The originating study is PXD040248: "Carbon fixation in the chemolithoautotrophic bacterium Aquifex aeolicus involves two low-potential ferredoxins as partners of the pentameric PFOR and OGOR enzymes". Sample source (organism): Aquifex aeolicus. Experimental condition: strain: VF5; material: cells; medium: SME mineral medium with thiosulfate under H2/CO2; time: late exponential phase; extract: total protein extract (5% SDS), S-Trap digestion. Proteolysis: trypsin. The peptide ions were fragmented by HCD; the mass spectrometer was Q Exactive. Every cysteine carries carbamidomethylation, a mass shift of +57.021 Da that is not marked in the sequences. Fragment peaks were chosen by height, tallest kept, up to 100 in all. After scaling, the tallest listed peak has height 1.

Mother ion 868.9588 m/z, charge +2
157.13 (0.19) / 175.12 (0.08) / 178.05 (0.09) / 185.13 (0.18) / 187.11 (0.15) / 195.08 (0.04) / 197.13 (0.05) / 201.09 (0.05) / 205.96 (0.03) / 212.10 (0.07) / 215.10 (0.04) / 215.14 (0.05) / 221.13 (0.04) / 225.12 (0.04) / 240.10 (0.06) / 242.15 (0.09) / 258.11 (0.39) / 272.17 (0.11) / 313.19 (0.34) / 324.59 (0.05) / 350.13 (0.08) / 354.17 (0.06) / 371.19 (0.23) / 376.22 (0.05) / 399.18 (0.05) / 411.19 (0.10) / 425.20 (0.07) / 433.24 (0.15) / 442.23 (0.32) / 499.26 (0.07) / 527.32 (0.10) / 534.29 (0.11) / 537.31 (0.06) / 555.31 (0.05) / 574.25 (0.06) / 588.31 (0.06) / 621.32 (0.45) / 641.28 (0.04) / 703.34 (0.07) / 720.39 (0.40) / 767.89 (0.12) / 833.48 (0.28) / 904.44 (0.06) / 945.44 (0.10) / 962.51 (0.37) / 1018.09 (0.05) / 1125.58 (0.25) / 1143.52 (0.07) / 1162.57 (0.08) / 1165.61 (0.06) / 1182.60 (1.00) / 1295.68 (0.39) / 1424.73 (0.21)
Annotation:
mz,ion
376.22,y4
433.24,y5 +G
534.29,y6 +T
621.32,y7 +S
720.39,y8 +V
833.48,y9 +I
962.51,y10 +E
1125.58,y11 +Y
1182.60,y12 +G
1295.68,y13 +L
1424.73,y14 +E
185.13,b2 +AL
313.19,b3 +Q
442.23,b4 +E
555.31,b5 +L
904.44,b8 +GYE
767.89,y15-H2O++
425.20,b4-NH3
537.31,b5-H2O
157.13,a2
527.32,a5
187.11,internal-VS
240.10,internal-QE-H2O
242.15,internal-LQ
258.11,internal-QE
350.13,internal-GYE
371.19,internal-LQE
Interpretation: ALQELGYEIVSTGGTAK
Probability correct: 99%
Modifications: none | Chemical formula: C76H125N19O27 | Monoisotopic mass: 1735.8992 Da | Precursor mass error: +2.2 ppm | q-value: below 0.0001 | Protein match: Bifunctional purine biosynthesis protein PurH (purH, O67775) | Precursor neutral mass: 1735.903 Da